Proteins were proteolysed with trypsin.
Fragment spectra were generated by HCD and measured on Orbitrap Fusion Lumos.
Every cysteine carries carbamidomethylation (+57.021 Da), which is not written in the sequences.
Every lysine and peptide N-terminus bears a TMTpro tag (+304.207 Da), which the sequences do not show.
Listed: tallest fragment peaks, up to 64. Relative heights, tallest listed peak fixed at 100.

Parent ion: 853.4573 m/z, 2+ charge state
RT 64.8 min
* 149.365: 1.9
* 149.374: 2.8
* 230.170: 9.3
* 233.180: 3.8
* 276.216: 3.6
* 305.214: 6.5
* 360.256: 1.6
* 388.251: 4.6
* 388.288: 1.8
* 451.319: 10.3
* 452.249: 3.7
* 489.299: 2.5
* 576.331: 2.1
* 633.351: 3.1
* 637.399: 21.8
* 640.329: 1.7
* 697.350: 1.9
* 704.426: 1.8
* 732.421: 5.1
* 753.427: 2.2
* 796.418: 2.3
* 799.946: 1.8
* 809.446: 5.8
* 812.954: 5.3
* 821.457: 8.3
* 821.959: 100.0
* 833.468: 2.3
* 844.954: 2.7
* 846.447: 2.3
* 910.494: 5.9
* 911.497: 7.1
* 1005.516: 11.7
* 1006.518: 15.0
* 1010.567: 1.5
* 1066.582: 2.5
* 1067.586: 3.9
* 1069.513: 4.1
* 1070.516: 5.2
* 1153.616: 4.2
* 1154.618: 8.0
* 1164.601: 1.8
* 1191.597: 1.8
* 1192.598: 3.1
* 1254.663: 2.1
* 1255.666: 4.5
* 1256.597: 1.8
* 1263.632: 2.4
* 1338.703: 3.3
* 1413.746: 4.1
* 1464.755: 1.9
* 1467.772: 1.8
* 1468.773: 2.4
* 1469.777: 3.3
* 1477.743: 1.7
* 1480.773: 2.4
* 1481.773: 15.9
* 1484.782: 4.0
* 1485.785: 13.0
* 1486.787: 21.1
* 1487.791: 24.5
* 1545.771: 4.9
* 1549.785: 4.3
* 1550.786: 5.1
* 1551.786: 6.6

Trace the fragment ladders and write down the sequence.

At charge 2+, a precursor m/z of 853.4573 gives a neutral mass of 1704.900 Da.

y series, C-terminal end first, starting from the mass of water plus a proton (19.018):
y1 451.319: +432.301 = K(+304.21)
y2 637.399: +186.080 = W
y4 809.446: +172.047 = a mass that would fit D + G
y5 910.494: +101.048 = T
y? 1066.582: +156.088 = a mass that would fit R, or G + V
y? 1153.616: +87.034 = S
y? 1254.663: +101.047 = T
From the final y ion to the full peptide (MH+): 451.24 = M(+15.99) with the terminal +304.21

b series, reading in from the N-terminus, initial value a proton (1.007):
b1 452.249: +451.242 = M(+15.99) with the terminal +304.21
b3 640.329: +188.080 = a mass that would fit G + M, or S + T
b4 697.350: +57.021 = G
b5 796.418: +99.068 = V
b? 1069.513: +273.095 = a mass that would fit C(+57.02) + L/I, or S + W
From: last b ion; to: whole peptide (MH+ - H2O); difference: 618.38 = a mass that would fit K(+304.21) + W

So far the sequence reads M[Oxidation]TSGVT[gap 172.047]WK, with masses in place of the unread parts.

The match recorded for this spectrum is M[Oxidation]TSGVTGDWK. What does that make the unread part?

GD weighs 172.048, for the gap of 172.047.
The whole peptide comes to 1704.900 Da, against 1704.900 measured.

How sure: 0.99
Peak assignments:
| m/z | ion |
|---|---|
| 451.319 | y1 |
| 637.399 | y2 |
| 809.446 | y4 |
| 910.494 | y5 |
| 1066.582 | y7 |
| 1153.616 | y8 |
| 1254.663 | y9 |
| 452.249 | b1 |
| 640.329 | b3 |
| 697.350 | b4 |
| 796.418 | b5 |
| 1069.513 | b8 |
| 489.299 | b2-CH4SO |
| 576.331 | b3-CH4SO |
| 633.351 | b4-CH4SO |
| 732.421 | b5-CH4SO |
| 833.468 | b6-CH4SO |
| 1005.516 | b8-CH4SO |
| 1191.597 | b9-CH4SO |
| 821.457 | p-CH4SO++ |
| 305.214 | whole tag |
| 1070.516 | b8 M+1 |